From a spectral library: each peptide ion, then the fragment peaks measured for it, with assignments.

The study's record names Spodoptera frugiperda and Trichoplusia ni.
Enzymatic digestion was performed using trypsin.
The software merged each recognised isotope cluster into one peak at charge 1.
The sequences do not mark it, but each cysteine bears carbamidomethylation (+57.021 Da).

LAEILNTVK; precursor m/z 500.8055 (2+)
129.103/16 "y1-H2O"
130.087/19 "y1-NH3"
147.113/45 "y1"
157.134/507 "a2"
173.092/30 "int. AE-CO"
185.129/433 "b2"
197.129/42
198.088/11 "int. NT-H2O"
201.087/60 "int. AE"
215.139/42 "int. EI-CO"
216.099/28 "int. NT"
227.176/12 "int. IL"
228.135/26 "int. LN"
243.134/32 "int. EI"
246.181/43 "y2"
286.176/28 "a3"
287.682/14 "y5++"
297.155/18
311.172/34 "int. LNT-H2O"
314.171/228 "b3"
329.182/50 "int. LNT"
338.207/19 "int. EIL-H2O"
341.218/15 "int. ILN"
347.229/104 "y3"
356.218/20 "int. EIL"
382.246/12
399.261/28 "a4"
410.238/34
424.255/22
426.238/11
427.255/58 "b4"
442.267/19 "int. ILNT"
443.262/23 "y4-H2O"
444.248/50 "y4-NH3"
461.272/239 "y4"
470.261/16 "int. EILN"
523.329/14
535.287/35
553.297/68
556.345/18 "y5-H2O"
557.331/27 "y5-NH3"
571.308/44
574.357/446 "y5"
607.346/11
624.335/35
642.349/27
652.369/28
653.359/13
669.425/11 "y6-H2O"
670.403/17
687.441/433 "y6"
723.403/15
724.394/12
781.453/21
798.472/175 "y7-H2O"
816.483/999 "y7"
869.510/41 "y8-H2O"
870.501/38 "y8-NH3"
887.521/769 "y8"
Certainty: very strong

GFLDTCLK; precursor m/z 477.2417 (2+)
120.081/382 "immonium F"
128.688/17
129.102/102 "y1-H2O"
130.065/30
130.086/34 "y1-NH3"
133.044/30 "immonium C(cam)"
136.075/30
147.113/113 "y1"
159.092/34
175.118/36
177.103/999 "a2"
194.777/27
205.097/232 "b2"
214.118/48
229.118/39 "int. LD"
260.197/49 "y2"
267.108/40
273.135/49
284.635/30
320.204/27
340.189/31
342.131/31
377.112/58 "int. DTC"
399.188/51
420.224/172 "y3"
460.160/28
490.196/45 "int. LDTC"
521.275/373 "y4"
538.222/31
578.247/32
589.244/38
636.304/548 "y5"
653.238/37
749.385/743 "y6"
852.957/29
949.667/29
Certainty: very strong

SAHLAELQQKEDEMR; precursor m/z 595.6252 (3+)
125.699/17
129.103/190
129.112/24
131.081/56 "a2"
157.134/26 "int. LA-CO"
159.076/25 "b2"
175.119/122 "y1"
185.128/52 "int. LA"
201.087/36 "int. AE"
209.103/36 "y3-H2O++"
223.154/92 "int. HL-CO"
240.135/99
240.425/25
251.151/146 "int. HL"
270.774/30
278.125/200 "b3-H2O"
286.011/27
287.008/43
296.135/610 "b3"
299.062/91
306.160/297 "y2"
314.172/50 "int. LAE"
351.169/32
355.070/150
356.071/236
357.067/597
409.221/155 "b4"
435.204/113 "y3"
451.234/50 "int. HLAE"
459.711/41 "y7-NH3++"
480.256/120 "b5"
523.245/36 "y8-H2O++"
527.313/32
537.262/45
537.592/51
550.231/267 "y4"
564.320/46
566.606/30
589.950/38 "precursor-NH3+++"
609.297/339 "b6"
653.307/39 "y10++"
661.274/41
679.271/821 "y5"
692.387/42
722.384/167 "b7"
736.859/59 "y12-NH3++"
737.545/34
745.373/612 "y12++"
807.364/520 "y6"
809.390/31
813.904/53 "y13++"
814.392/37
850.436/46 "b8"
851.446/59
917.410/35 "y7-H2O"
918.403/100 "y7-NH3"
919.424/38
935.426/533 "y7"
1046.464/95 "y8-NH3"
1063.498/114 "y8"
1176.572/320 "y9"
1376.652/843 "y11"
1626.790/999 "y13"
1784.857/490 "precursor"
Certainty: very strong